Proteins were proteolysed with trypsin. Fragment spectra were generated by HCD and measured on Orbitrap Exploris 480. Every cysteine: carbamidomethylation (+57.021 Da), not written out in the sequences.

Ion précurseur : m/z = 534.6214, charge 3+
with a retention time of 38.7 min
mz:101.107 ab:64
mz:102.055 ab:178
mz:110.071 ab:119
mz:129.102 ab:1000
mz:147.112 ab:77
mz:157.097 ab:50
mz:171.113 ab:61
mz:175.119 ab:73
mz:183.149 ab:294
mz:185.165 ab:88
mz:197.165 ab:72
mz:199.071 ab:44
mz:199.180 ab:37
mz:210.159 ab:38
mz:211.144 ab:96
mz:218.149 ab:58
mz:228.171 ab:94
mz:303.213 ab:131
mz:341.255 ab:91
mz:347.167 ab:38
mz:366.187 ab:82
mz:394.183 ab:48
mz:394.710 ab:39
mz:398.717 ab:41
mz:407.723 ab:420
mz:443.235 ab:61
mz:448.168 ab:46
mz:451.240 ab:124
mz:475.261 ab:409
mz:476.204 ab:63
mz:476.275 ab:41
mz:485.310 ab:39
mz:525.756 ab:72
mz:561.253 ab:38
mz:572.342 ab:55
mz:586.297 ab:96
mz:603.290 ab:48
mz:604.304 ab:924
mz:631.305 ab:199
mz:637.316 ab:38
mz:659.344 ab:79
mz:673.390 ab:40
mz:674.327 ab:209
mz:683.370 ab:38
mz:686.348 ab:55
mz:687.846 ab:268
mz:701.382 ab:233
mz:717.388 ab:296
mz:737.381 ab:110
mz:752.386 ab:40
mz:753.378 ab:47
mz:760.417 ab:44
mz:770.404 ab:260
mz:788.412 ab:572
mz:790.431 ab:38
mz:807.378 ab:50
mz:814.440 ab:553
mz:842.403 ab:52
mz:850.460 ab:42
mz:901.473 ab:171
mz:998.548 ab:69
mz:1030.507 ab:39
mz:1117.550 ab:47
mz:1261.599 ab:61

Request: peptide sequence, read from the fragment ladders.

The precursor sits at m/z 534.6214 with charge 3+, so the neutral mass is 1600.842 Da.

With water plus a proton (19.018) as the starting point, the y ladder from the C-terminus reads:
y1 147.112: +128.094 = K
y2 303.213: +156.101 = R
y4 475.261: +172.048 = tentatively D + G, order unknown
y5 604.304: +129.043 = E
y6 717.388: +113.084 = L/I
y7 814.440: +97.052 = P
y8 901.473: +87.033 = S
y9 1030.507: +129.034 = E
y10 1117.550: +87.043 = S
y12 1261.599: +144.049 = tentatively G + S, order unknown
MH+ exceeds the last y ion by 340.25, corresponding to residues left unassigned

b series, read from the N-terminus, beginning at a proton (1.007):
b2 228.171: +227.164 = tentatively K + V, order unknown
b3 341.255: +113.084 = L/I
b5 485.310: +144.055 = tentatively G + S, order unknown
b6 572.342: +87.032 = S
b7 701.382: +129.040 = E
b8 788.412: +87.030 = S
b10 998.548: +210.136 = tentatively L/I + P, order unknown

These steps get as far as [227.164]L[144.055]SESPLE[172.048]RK, leaving the gaps open. Read L as L or I.

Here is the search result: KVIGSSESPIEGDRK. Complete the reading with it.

227.164 Da is KV, whose residues add up to 227.163.
144.055 Da is GS, whose residues add up to 144.053.
172.048 Da is GD, whose residues add up to 172.048.
Peptide mass: 1600.842 Da (calculated).

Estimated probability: 99%
Annotation: 101.107 a1, 102.055 immonium E, 129.102 y1-18, 147.112 y1, 171.113 int. IG, 210.159 b2-18, 211.144 b2-17, 228.171 b2, 303.213 y2, 341.255 b3, 394.710 b8^2, 398.717 y7-18^2, 407.723 y7^2, 443.235 b9^2, 451.240 y8^2, 475.261 y4, 485.310 b5, 572.342 b6, 586.297 y5-18, 604.304 y5, 631.305 y12^2, 673.390 a7, 683.370 b7-18, 687.846 y13^2, 701.382 b7, 717.388 y6, 737.381 y14^2, 760.417 a8, 770.404 b8-18, 788.412 b8, 814.440 y7, 901.473 y8, 998.548 b10, 1030.507 y9, 1117.550 y10, 1261.599 y12